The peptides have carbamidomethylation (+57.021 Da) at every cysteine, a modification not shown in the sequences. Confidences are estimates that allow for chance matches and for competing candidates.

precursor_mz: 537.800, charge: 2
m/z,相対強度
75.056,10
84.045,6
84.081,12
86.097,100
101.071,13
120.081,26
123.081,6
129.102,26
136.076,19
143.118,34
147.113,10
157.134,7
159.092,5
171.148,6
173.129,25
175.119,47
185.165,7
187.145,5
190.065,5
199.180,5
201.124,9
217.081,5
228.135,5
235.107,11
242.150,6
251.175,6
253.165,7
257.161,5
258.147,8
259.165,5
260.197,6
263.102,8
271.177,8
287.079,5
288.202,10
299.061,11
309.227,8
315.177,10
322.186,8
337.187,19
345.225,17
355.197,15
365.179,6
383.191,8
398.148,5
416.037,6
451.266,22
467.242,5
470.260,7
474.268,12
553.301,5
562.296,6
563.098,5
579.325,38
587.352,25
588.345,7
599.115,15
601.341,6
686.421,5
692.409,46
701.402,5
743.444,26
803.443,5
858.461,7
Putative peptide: (-17.03)-QASILQYLR (prob. 99%)
Mods: cyclisation to pyroglutamate on the N-terminus
Elemental formula: C49H79N13O14
Calculated mass: 1073.5869 Da
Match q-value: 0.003
Source protein: Coagulation factor IX (F9, P16294)
Position in protein: 375-383
Species: Mus musculus
Residues the ladder does not order: Q1-I4
Fragment assignments: [(84.045, "a1+"), (86.097, "imm. L/I"), (101.071, "imm. Q"), (136.076, "imm. Y"), (175.119, "y1+"), (271.177, "y2-NH3+"), (288.202, "y2+"), (355.197, "a4+"), (365.179, "b4-H2O+"), (383.191, "b4+"), (451.266, "y3+"), (562.296, "y4-NH3+"), (579.325, "y4+"), (692.409, "y5+")]

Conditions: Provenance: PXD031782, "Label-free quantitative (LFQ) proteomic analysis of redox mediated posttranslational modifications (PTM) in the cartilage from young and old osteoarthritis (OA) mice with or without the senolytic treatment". The sample was sourced from Mus musculus. Conditions of this sample: strain: C57BL/6; material: knee joint cartilage; health: osteoarthritis (anterior cruciate ligament transection). The proteins were cleaved with trypsin. The peptides were measured on Q Exactive HF.